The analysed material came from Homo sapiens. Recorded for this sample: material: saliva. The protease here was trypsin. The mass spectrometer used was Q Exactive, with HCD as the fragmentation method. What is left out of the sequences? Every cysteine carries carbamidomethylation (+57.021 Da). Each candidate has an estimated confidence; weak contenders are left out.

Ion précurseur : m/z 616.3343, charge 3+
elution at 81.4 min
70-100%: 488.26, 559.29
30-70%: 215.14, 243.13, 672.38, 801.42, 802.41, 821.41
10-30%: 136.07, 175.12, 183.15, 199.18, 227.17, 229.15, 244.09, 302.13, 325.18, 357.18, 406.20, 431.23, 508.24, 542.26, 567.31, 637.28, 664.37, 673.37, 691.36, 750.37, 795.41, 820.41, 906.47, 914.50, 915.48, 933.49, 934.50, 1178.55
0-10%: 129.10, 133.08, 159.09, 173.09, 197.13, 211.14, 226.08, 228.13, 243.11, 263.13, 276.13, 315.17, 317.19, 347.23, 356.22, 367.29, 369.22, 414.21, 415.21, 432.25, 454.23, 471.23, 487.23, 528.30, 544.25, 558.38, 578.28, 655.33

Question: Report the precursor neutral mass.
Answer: 1845.981 Da [(m/z − 1.00728) × 3].

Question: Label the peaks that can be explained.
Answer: 175.12 y1 +R; 317.19 y3 +AA; 431.23 y4 +N; 488.26 y5 +G; 559.29 y6 +A; 672.38 y7 +L; 801.42 y8 +E; 914.50 y9 +L; 243.13 b2 +LE; 406.20 b3 +Y; 691.36 b6 +LTA; 820.41 b7 +E; 933.49 b8 +I; 414.21 y4-NH3; 471.23 y5-NH3; 542.26 y6-NH3; 915.48 b8-H2O; 215.14 a2; 173.09 internal-TA; 199.18 internal-IL-CO; 227.17 internal-IL; 243.11 internal-AGN; 302.13 internal-TAE; 356.22 internal-EIL; 415.21 internal-LTAE; 136.07 Y immonium; 934.50 b8 isotope

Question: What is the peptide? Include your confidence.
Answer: LEYLTAEILELAGNAAR, 99%

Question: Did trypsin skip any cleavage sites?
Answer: The peptide contains none.

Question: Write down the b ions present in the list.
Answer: b2, b3, b6, b7 and b8.

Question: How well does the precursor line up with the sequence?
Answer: m/z calculated: 616.3352. Resulting error: -1.4 ppm.